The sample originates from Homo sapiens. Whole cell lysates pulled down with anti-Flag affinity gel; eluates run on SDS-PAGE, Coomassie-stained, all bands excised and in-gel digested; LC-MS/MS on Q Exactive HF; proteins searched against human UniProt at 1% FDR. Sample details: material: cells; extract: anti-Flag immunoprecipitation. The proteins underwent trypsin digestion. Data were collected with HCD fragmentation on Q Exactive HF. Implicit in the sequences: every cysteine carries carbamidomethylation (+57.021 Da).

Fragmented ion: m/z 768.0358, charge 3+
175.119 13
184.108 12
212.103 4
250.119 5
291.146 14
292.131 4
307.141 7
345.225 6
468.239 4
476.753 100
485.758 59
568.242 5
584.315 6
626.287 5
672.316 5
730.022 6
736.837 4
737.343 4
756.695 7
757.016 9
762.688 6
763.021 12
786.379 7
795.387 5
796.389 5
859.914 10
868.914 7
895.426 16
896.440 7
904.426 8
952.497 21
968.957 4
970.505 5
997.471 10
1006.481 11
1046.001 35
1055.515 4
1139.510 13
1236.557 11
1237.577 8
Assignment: no peptide assigned
Observed mass: 2301.086 Da